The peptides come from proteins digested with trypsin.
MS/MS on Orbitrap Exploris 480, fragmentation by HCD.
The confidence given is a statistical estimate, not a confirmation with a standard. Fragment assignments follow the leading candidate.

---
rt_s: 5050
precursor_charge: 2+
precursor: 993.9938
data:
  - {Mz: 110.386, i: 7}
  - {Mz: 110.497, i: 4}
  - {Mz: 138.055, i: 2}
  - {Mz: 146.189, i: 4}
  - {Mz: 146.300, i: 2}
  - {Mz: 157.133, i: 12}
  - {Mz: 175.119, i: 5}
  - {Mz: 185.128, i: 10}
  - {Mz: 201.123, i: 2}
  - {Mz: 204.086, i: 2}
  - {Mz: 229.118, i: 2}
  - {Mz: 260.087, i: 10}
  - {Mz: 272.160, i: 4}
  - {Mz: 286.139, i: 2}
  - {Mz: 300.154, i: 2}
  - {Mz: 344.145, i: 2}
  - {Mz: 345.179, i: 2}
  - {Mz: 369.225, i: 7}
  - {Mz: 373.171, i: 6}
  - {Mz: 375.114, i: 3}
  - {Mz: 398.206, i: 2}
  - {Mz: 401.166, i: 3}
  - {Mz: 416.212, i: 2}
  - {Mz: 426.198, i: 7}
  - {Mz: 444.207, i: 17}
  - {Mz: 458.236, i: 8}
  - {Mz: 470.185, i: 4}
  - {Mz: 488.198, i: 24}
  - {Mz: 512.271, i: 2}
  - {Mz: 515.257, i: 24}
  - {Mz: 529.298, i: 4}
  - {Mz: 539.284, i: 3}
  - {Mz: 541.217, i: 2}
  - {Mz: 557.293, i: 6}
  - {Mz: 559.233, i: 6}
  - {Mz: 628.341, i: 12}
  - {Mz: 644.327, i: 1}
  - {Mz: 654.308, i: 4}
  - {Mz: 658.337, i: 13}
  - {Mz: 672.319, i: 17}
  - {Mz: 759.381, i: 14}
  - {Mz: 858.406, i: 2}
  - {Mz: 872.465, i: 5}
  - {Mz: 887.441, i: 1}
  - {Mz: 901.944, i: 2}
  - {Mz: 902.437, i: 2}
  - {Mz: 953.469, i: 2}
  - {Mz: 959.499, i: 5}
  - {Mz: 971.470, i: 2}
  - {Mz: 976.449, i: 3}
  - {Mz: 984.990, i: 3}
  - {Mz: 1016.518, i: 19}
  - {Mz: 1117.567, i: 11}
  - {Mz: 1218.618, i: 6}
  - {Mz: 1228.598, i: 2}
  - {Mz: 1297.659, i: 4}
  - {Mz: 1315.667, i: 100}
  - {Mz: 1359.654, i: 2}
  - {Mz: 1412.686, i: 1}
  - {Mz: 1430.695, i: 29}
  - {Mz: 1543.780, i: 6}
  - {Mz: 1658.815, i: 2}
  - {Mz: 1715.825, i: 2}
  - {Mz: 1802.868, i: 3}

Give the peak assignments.
y1 (175.119) | y4 (458.236) | y5 (515.257) | y6 (628.341) | y7 (759.381) | y8 (872.465) | y9 (959.499) | y10 (1016.518) | y11 (1117.567) | y12 (1218.618) | y13 (1315.667) | y13^2+ (658.337) | y14 (1430.695) | y15 (1543.780) | y16 (1658.815) | y17 (1715.825) | y18 (1802.868) | b2 (185.128) | b3 (272.160) | b5 (444.207) | b6 (557.293) | b7 (672.319) | b10 (971.470) | b13 (1228.598) | b14 (1359.654) | y13-H2O (1297.659) | y14-H2O (1412.686) | b5-H2O (426.198) | b6-H2O (539.284) | b7-H2O (654.308) | a2 (157.133) | a5 (416.212) | a6 (529.298) | a7 (644.327) | precursor-H2O^2+ (984.990) | int(IS) (201.123) | int(DL) (229.118) | int(SGD) (260.087) | int(GDL) (286.139) | int(PTT) (300.154) | int(DLD) (344.145) | int(ISGD) (373.171) | int(GDLD) (401.166)

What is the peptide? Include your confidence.
AISGDLDPTTGSIMLGPGER, probability 0.99